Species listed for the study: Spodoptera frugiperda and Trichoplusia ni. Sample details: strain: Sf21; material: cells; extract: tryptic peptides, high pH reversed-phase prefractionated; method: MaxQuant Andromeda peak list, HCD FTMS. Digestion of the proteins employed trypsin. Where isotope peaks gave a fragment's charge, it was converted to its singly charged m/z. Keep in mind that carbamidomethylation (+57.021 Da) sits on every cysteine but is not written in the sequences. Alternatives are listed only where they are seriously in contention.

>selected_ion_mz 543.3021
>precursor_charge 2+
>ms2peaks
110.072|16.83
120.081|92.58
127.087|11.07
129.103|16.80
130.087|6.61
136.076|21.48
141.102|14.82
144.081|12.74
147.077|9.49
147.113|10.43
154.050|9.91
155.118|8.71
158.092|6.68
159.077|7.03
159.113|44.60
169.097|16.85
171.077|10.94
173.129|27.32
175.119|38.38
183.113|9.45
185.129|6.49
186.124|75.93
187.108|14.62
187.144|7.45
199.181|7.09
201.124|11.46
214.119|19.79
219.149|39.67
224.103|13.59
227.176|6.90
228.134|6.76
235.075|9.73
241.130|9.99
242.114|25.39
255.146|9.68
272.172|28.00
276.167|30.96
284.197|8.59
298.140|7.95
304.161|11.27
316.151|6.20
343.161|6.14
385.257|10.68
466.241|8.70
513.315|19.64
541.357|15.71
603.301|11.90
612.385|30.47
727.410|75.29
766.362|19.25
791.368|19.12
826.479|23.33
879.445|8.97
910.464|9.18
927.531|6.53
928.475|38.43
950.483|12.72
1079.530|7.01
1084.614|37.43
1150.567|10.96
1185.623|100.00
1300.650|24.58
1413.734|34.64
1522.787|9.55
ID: ASTVDVQIPR
Estimated confidence: 99%
Mods: none | Chemical formula: C46H80N14O16 | Stretches of unproven order: A1-S2
Peak annotations:
158.092	y1-NH3
159.077	b2
175.119	y1
242.114	b3-H2O
255.146	y2-NH3
272.172	y2
298.140	TVD-H2O internal
316.151	TVD internal
343.161	DVQ internal
385.257	y3
513.315	y4
612.385	y5
727.410	y6
826.479	y7
927.531	y8